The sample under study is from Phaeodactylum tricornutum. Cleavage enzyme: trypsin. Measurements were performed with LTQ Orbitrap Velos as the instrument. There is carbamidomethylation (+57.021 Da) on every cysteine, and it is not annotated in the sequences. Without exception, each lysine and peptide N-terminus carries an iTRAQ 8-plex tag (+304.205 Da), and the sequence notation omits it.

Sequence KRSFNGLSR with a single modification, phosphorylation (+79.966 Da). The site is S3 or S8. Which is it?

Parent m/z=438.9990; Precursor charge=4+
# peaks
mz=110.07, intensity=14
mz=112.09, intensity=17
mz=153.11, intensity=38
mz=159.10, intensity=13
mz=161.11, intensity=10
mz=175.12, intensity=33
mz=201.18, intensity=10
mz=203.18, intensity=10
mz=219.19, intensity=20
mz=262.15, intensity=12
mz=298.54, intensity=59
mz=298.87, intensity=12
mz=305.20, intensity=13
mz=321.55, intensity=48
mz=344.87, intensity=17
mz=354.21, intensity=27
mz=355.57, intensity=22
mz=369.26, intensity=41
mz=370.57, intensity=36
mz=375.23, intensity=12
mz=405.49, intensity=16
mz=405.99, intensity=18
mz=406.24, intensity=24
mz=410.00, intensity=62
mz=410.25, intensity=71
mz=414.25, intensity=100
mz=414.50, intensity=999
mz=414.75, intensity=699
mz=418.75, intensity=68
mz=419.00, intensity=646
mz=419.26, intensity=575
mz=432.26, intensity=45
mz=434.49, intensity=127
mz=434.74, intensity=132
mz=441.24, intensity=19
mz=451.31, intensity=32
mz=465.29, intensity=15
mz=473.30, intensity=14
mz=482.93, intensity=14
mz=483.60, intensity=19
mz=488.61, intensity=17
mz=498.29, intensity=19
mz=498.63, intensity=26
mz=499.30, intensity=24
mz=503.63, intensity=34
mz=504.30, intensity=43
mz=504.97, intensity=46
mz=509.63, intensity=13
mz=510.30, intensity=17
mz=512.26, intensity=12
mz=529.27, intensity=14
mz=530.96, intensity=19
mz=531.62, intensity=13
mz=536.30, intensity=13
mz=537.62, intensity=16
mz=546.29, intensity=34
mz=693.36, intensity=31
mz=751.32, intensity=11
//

It sits on S3: KRS[Phospho]FNGLSR. Looking at y4 at 432.26, y5 at 546.29 and y6 at 693.36, the match is with S3, not with S8.

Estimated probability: 99%
Ion assignments: {"414.50": "prec-H3PO4 4+", "414.75": "prec-H3PO4 4+ M+1", "434.74": "prec-NH3 4+", "434.49": "prec-H2O 4+", "298.54": "b2 3+", "432.26": "y4", "369.26": "b1 2+", "546.29": "y5", "175.12": "y1", "693.36": "y6", "354.21": "b3 3+", "441.24": "b5 3+", "112.09": "immonium R-NH3", "529.27": "y5-NH3", "375.23": "y3", "262.15": "y2"}